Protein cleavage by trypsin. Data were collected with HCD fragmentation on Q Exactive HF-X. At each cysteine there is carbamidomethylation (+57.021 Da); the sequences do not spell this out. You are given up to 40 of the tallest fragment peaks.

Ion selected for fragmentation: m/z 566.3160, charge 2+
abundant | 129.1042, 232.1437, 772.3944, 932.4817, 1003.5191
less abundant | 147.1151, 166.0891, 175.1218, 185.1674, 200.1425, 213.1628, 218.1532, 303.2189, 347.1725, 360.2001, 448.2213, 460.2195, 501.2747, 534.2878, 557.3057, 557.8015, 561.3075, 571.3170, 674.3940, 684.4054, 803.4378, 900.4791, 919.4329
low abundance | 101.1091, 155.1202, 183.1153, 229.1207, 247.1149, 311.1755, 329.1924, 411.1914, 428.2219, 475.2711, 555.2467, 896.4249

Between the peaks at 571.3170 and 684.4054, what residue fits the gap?
The gap comes to 113.0884. The residue that fits is leucine or isoleucine (L/I), residue mass 113.0841.

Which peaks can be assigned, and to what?
101.11 a1, 175.12 y1, 183.12 b2-NH3, 200.14 b2, 232.14 y2, 311.18 b3-H2O, 347.17 y3, 448.22 y4, 557.31 parent-H2O++, 557.80 parent-NH3++, 561.31 y5, 571.32 b5, 674.39 y6, 684.41 b6, 803.44 y7, 900.48 b8, 932.48 y8, 1003.52 y9

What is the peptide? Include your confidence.
KAEELITN(deam)GR - near certain, 99%

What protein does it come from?
Pseudouridine synthase (rluB, A0A1D2LJ05, Brochothrix thermosphacta), residues 18 to 27.

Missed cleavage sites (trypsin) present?
1, after K1.

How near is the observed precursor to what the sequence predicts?
That is an error of +21.5 ppm, since the calculated m/z is 566.3039.

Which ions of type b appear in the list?
b2, b5, b6 and b8.